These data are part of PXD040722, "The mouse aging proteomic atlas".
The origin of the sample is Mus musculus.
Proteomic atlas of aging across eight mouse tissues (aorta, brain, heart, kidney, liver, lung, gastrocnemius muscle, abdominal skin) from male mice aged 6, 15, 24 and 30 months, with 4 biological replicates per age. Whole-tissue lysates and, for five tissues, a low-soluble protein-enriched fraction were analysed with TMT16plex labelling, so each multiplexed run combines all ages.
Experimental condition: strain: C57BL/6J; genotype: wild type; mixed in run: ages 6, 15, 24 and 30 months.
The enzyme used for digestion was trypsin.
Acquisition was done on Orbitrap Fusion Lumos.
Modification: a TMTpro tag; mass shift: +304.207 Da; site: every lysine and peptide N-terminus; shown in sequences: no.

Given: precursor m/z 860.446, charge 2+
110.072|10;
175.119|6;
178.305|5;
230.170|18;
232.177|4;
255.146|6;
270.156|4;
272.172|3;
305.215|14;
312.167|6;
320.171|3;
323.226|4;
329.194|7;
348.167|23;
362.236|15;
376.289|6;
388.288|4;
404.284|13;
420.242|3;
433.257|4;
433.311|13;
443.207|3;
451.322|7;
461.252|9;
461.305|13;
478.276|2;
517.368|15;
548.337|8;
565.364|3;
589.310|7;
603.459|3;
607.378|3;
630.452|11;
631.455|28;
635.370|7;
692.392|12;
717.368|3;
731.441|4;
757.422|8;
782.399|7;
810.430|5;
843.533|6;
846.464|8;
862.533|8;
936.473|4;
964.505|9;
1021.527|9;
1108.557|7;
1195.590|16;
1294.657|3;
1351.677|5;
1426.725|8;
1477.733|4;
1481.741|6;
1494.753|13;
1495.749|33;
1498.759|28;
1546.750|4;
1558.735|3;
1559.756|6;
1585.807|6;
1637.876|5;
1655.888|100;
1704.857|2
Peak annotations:
y1 +R 175.119
y2 +P 272.172
y3 +G 329.194
b1 +G 362.236
b2 +V 461.305
b3 +S 548.337
b4 +S 635.370
b5 +G 692.392
b7 +PG 846.464
y2-NH3 255.146
y3-NH3 312.167
y4-NH3 443.207
y8-CH4SO 810.430
y10-CH4SO 964.505
y11-CH4SO 1021.527
y12-CH4SO 1108.557
y13-CH4SO 1195.590
y14-CH4SO 1294.657
a2 433.311
a4 607.378
intact tag 305.215
Hits:
1. GVSSGPGPM[Oxidation]GLMGPR (prob. 70%)
2. GVSSGPGPMGLM[Oxidation]GPR (prob. 30%)
Protein: Collagen alpha-2(I) chain (Col1a2, Q01149); Organism: Mus musculus; Neutral mass: 1718.877 Da